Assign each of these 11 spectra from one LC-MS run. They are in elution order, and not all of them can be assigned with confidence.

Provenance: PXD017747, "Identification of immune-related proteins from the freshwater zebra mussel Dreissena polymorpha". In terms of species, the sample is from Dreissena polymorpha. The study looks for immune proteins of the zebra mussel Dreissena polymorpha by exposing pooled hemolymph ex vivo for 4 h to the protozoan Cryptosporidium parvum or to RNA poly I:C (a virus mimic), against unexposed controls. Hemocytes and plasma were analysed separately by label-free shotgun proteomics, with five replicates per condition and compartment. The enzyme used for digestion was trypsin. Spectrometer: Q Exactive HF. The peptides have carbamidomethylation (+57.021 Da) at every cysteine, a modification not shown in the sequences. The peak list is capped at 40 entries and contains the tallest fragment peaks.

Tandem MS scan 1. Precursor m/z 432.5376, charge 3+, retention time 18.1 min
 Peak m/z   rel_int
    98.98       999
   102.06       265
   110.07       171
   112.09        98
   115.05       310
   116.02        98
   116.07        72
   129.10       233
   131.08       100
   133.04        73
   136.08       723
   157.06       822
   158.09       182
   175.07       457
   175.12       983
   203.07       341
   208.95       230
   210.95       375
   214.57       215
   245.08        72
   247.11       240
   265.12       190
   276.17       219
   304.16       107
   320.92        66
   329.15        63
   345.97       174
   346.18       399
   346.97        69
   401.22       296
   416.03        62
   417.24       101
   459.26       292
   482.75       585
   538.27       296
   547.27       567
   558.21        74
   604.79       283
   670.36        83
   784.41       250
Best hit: SDEYNNRIER (0.99)
Fragment annotation:
imm(E): 102.06
imm(R-NH3): 112.09
imm(Y): 136.08
y1-NH3: 158.09
a2: 175.07
y1: 175.12
b2: 203.07
DE internal: 245.08
y2: 304.16
y6(2+): 401.22
y3: 417.24
y7(2+): 482.75
y8-H2O(2+): 538.27
y8(2+): 547.27
y9(2+): 604.79
y5-NH3: 670.36
y6-NH3: 784.41

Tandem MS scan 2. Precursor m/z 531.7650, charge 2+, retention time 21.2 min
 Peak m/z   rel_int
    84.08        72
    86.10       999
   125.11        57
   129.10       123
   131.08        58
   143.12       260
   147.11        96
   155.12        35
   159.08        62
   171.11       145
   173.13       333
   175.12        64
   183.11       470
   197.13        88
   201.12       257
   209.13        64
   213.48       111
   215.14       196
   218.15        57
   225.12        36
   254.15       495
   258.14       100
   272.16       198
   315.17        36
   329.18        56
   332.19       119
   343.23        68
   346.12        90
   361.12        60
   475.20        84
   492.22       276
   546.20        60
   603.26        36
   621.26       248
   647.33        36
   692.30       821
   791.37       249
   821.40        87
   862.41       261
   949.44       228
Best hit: LSAVAECNAK (0.99)
Fragment annotation:
imm(K-NH3): 84.08
imm(L/I): 86.10
y1-H2O: 129.10
SA-CO internal: 131.08
AV-CO internal: 143.12
y1: 147.11
SA internal: 159.08
AV internal: 171.11
a2: 173.13
b2-H2O: 183.11
b2: 201.12
y2: 218.15
b3-H2O: 254.15
SAV internal: 258.14
b3: 272.16
y3-NH3: 315.17
SAVA internal: 329.18
y3: 332.19
CNA internal: 346.12
AEC internal: 361.12
y4-NH3: 475.20
y4: 492.22
y5-H2O: 603.26
y5: 621.26
y6: 692.30
y7: 791.37
y8: 862.41
y9: 949.44

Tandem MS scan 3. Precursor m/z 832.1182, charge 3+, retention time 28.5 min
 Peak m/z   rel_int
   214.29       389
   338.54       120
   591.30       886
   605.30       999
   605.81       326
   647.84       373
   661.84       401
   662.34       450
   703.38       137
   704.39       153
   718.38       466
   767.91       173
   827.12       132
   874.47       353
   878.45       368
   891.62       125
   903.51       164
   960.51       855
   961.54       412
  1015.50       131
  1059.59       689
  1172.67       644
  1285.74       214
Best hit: LRDLNHEHGHLLVGSLSQQGKR (0.90)
Fragment annotation:
b10(2+): 605.30
b11(2+): 661.84
b11(2+) iso1: 662.34
y6: 703.38
b12(2+): 718.38
b13(2+): 767.91
b7: 878.45
y8: 903.51
y9: 960.51
b8: 1015.50
y10: 1059.59
y11: 1172.67
y12: 1285.74

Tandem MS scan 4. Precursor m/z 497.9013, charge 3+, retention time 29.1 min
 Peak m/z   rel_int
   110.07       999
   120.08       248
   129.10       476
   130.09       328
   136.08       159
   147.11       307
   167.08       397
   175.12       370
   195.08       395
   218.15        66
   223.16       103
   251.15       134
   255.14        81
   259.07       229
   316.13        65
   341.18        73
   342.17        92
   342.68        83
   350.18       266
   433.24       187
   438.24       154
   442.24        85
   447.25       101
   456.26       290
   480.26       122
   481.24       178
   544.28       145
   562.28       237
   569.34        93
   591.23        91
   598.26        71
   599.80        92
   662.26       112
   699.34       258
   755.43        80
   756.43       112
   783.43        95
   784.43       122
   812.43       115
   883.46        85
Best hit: QM[+15.9949]EGFALHEGTGAK (0.99)
Fragment annotation:
imm(H): 110.07
imm(F): 120.08
y1-H2O: 129.10
y1-NH3: 130.09
y1: 147.11
y2: 218.15
LH-CO internal: 223.16
LH internal: 251.15
b2-NH3: 259.07
y7(2+): 350.18
y5: 433.24
y9(2+): 442.24
y11(2+): 544.28
y6: 562.28
b5-H2O: 591.23
y12-H2O(2+): 599.80
b6-H2O: 662.26
y7: 699.34
y8: 812.43
y9: 883.46

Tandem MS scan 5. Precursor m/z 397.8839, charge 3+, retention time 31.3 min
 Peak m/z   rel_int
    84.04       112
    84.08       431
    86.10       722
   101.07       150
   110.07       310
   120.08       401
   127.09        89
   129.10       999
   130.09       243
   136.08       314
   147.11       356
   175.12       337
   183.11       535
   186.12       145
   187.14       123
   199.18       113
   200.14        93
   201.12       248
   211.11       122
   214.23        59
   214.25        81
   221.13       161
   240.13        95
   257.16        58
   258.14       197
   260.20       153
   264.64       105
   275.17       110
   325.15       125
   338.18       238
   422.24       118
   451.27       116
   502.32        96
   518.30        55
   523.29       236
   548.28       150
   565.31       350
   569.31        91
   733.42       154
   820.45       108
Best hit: ADGKSPITFQK (0.99)
Fragment annotation:
imm(Q-NH3): 84.04
imm(K-NH3): 84.08
imm(L/I): 86.10
imm(Q): 101.07
imm(F): 120.08
y1-H2O: 129.10
y1-NH3: 130.09
y1: 147.11
y2-H2O: 257.16
y2-NH3: 258.14
y2: 275.17
y3: 422.24
y4: 523.29
y6: 733.42
y7: 820.45

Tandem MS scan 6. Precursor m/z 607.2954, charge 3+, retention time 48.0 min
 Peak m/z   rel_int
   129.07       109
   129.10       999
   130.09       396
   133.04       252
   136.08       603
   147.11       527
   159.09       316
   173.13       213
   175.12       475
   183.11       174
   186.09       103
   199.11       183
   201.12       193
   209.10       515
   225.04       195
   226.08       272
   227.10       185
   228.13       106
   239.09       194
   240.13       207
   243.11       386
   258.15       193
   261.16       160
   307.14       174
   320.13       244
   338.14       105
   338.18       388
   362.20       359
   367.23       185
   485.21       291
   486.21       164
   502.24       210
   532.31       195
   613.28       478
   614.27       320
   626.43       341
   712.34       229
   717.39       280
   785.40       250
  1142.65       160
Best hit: LSGMCLSPEQGQAVTNK (0.90)
Fragment annotation:
y1-H2O: 129.10
y1-NH3: 130.09
imm(C(cam)): 133.04
y1: 147.11
a2: 173.13
b2-H2O: 183.11
b2: 201.12
b3-H2O: 240.13
b3: 258.15
y2: 261.16
y3: 362.20
y5: 532.31
y7: 717.39

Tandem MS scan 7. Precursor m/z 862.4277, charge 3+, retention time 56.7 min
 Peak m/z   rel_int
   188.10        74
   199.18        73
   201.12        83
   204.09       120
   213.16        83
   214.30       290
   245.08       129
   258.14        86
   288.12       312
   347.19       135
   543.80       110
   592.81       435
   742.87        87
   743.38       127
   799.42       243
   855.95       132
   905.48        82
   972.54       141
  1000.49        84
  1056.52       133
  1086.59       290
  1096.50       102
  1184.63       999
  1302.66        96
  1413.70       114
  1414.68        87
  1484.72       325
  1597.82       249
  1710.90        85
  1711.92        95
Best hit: TADENGSTVILANDPDADRLAVAEK (0.90)
Fragment annotation:
TV internal: 201.12
VI internal: 213.16
DE internal: 245.08
y2-H2O: 258.14
b3: 288.12
y3: 347.19
y11(2+): 592.81
y14(2+): 742.87
y15(2+): 799.42
y16(2+): 855.95
y17(2+): 905.48
y9: 972.54
y11: 1184.63
y13: 1413.70
y14: 1484.72
y15: 1597.82
y16: 1710.90

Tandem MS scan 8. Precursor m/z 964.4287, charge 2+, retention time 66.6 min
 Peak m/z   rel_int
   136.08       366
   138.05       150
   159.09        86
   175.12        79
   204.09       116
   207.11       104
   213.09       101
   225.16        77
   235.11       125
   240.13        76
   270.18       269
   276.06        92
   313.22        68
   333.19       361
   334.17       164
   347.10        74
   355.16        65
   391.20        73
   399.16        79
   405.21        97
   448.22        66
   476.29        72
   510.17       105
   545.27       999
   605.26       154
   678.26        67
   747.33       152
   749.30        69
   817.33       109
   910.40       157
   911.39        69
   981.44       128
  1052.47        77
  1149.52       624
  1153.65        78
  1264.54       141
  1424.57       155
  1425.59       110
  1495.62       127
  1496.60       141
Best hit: VGIYACDPAAYSDPDWK (0.99)
Fragment annotation:
imm(Y): 136.08
imm(W): 159.09
YA-CO internal: 207.11
DP internal: 213.09
YA internal: 235.11
PAA internal: 240.13
b3: 270.18
CD internal: 276.06
y2: 333.19
GIY internal: 334.17
ACD internal: 347.10
DPAA internal: 355.16
PDW internal: 399.16
GIYA internal: 405.21
y3: 448.22
YACD internal: 510.17
y4: 545.27
PAAYSD internal: 605.26
y6: 747.33
y7: 910.40
y8: 981.44
y9: 1052.47
y10: 1149.52
y11: 1264.54
y12: 1424.57
y13: 1495.62

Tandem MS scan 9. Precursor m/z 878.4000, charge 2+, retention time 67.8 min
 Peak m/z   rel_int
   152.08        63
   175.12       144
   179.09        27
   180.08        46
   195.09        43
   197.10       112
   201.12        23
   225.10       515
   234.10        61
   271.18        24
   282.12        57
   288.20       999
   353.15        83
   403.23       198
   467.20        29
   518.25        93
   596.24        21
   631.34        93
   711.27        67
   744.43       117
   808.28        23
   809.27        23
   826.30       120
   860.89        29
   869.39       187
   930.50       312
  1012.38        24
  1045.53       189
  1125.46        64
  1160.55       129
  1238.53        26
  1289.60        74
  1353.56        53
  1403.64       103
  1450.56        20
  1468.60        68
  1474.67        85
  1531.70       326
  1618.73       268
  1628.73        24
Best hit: HSGANEDDWLIDDLR (0.99)
Fragment annotation:
y1: 175.12
a2: 197.10
b2: 225.10
y2-NH3: 271.18
b3: 282.12
y2: 288.20
b4: 353.15
y3: 403.23
b5: 467.20
y4: 518.25
b6: 596.24
y5: 631.34
b7: 711.27
y6: 744.43
b8-H2O: 808.28
b8-NH3: 809.27
b8: 826.30
p-H2O(2+): 869.39
y7: 930.50
b9: 1012.38
y8: 1045.53
b10: 1125.46
y9: 1160.55
b11: 1238.53
y10: 1289.60
b12: 1353.56
y11: 1403.64
b13: 1468.60
y12: 1474.67
y13: 1531.70
y14: 1618.73

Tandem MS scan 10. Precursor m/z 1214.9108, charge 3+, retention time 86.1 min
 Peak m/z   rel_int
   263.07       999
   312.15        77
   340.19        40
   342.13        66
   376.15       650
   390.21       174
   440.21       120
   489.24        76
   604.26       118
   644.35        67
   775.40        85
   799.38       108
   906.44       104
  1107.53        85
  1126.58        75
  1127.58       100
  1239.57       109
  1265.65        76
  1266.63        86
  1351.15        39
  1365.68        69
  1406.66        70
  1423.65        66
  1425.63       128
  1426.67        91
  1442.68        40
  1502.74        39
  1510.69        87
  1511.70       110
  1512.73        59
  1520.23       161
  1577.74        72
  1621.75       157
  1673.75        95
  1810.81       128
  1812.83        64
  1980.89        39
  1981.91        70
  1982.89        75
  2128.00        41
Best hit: DM[+15.9949]LLDPELSSAVDIFGIHYSSTQSNMGSLQWGK (0.90)
Fragment annotation:
b2: 263.07
b3-CH4SO: 312.15
PEL internal: 340.19
DPE internal: 342.13
b3: 376.15
y3: 390.21
b4: 489.24
b5: 604.26
y7: 775.40
y8: 906.44
y10: 1107.53
y13: 1423.65
b26-H2O(2+): 1425.63
y14: 1510.69
y28-NH3(2+): 1511.70
y28(2+): 1520.23
y29(2+): 1577.74
y15: 1673.75
y16: 1810.81
y18: 1980.89
y19: 2128.00

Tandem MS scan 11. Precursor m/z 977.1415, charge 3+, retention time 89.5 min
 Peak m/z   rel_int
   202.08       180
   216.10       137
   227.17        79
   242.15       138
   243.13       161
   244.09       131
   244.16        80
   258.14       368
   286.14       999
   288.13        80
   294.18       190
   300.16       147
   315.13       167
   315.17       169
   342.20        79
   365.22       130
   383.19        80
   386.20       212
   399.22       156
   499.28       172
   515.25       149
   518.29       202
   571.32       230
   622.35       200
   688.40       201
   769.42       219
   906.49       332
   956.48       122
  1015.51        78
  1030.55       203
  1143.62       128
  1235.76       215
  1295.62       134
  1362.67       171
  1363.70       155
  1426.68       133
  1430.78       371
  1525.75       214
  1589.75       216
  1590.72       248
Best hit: DGLLQDAIDANTLYMM[+15.9949]EIHFGSLAFK (0.65); else DGLLQDAIDANTLYM[+15.9949]MEIHFGSLAFK (0.25)
These differ only in where the modification sits.
Fragment annotation for the first candidate:
a3: 258.14
b3: 286.14
y2: 294.18
DAI internal: 300.16
QDA internal: 315.13
y3: 365.22
b4: 399.22
y6: 622.35
y7: 769.42
y12: 1426.68
y13-CH4SO: 1525.75
y13: 1589.75